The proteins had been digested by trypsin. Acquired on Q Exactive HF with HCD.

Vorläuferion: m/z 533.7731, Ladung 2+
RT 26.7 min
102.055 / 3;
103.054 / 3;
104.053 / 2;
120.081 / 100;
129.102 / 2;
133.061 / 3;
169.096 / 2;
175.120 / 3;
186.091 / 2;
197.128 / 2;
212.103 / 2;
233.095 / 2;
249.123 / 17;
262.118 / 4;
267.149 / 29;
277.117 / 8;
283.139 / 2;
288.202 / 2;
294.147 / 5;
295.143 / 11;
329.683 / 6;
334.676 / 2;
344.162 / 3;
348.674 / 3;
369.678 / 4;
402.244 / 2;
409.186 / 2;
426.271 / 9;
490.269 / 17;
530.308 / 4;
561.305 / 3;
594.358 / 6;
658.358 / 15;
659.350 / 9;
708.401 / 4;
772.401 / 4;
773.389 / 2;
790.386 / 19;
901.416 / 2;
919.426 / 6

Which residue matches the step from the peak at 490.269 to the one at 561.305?
It works out to 71.036, which fits alanine (A) (residue mass 71.037).

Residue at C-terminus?
Lysine [K].

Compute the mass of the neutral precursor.
1065.532 Da [(m/z − 1.00728) × 2].

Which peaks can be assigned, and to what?
294.147 is y2 +M(ox)K, 490.269 is y4 +PV, 561.305 is y5 +A, 658.358 is y6 +P, 329.683 is y6(2+), 772.401 is y7 +N, 295.143 is b2 +FF, 409.186 is b3 +N, 773.389 is b7, 129.102 is y1-H2O, 426.271 is y4-CH4SO, 594.358 is y6-CH4SO, 708.401 is y7-CH4SO, 267.149 is a2, 169.096 is internal PA, 197.128 is internal PV, 212.103 is internal NP, 262.118 is internal FN, 283.139 is internal NPA, 344.162 is internal PVM(ox), 104.053 is imm M, 120.081 is imm F

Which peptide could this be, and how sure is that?
FFNPAPVM(ox)K
Match probability: 0.99
Competing matches: none close

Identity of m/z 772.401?
The peak at m/z 772.401 is y7: the last 7 residues (NPAPVMK), charge 1+.

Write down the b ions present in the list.
b2, b3 and b7.

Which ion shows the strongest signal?
m/z 120.081 represents imm F, namely the immonium ion of phenylalanine.

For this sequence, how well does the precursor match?
Calc. m/z 533.7731, error -0.1 ppm.